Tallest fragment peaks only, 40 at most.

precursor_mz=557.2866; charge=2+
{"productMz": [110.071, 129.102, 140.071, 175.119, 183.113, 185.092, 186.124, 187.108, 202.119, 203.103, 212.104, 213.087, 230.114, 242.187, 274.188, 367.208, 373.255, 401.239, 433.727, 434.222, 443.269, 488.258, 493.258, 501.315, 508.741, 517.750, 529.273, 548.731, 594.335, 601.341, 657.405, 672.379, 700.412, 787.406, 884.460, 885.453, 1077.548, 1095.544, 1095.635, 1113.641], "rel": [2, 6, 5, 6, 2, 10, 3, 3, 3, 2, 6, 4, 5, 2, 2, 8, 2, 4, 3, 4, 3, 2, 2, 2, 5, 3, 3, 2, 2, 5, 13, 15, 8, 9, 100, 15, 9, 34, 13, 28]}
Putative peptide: QTPDGNQVVR
Posterior probability: 0.99
Alternative assignments: none found
Mods: none | Elemental formula: C45H76N16O17 | Calculated monoisotopic mass: 1112.5574 Da | Error: +1.1 ppm | Protein match: V-set and immunoglobulin domain-containing protein 4 (VSIG4, Q9Y279) | Position in protein: 118-127
Interpreted peaks: y1 at 175.119, a2 at 202.119, b2-H2O at 212.104, b2-NH3 at 213.087, b2 at 230.114, y2 at 274.188, y3 at 373.255, y8-H2O++ at 433.727, y8-NH3++ at 434.222, y9++ at 493.258, y4 at 501.315, y6 at 672.379, y7 at 787.406, y8 at 884.460

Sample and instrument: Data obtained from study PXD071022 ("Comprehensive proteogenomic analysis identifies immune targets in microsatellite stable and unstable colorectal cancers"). The sample under study is from Homo sapiens. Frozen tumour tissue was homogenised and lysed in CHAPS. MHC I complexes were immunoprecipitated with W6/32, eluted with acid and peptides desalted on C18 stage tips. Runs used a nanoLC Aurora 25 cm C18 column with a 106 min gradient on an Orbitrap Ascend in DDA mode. The workflow contained no protease digestion step. MS used: Orbitrap Ascend.